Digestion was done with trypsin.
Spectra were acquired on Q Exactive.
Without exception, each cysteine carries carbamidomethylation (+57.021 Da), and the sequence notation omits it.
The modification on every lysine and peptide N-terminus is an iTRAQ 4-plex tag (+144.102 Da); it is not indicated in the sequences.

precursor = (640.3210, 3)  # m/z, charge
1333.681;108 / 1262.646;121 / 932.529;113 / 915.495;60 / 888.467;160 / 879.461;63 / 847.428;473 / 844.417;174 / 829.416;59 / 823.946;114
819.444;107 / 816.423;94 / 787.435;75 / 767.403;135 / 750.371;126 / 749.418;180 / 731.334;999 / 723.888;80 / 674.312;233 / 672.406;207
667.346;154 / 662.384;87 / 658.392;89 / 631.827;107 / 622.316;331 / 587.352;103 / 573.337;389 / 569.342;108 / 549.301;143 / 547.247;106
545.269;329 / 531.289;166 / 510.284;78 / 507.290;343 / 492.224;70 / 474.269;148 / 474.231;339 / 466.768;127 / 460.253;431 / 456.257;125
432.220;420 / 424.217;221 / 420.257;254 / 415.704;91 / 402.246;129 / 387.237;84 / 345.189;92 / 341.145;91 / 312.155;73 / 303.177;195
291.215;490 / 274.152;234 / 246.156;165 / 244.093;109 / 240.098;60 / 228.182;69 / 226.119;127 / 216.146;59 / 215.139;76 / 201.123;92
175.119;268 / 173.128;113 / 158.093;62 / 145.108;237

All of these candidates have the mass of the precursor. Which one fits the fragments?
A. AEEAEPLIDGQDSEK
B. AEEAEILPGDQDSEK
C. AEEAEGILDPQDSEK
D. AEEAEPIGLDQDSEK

C, namely AEEAEGILDPQDSEK. The matched b and y ions number 10 for A, 10 for B, 14 for C and 10 for D.

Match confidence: 99%
Explained peaks: 291.22 -> y1+, 420.26 -> y2+, 507.29 -> y3+, 622.32 -> y4+, 750.37 -> y5+, 847.43 -> y6+, 424.22 -> y6++, 216.15 -> b1+, 345.19 -> b2+, 474.23 -> b3+, 545.27 -> b4+, 674.31 -> b5+, 731.33 -> b6+, 844.42 -> b7+, 402.25 -> y2-H2O+, 829.42 -> y6-H2O+, 415.70 -> y6-NH3++, 816.42 -> a7+, 226.12 -> internal-PQ, 244.09 -> internal-QD, 341.15 -> internal-DPQ, 145.11 -> cleaved tag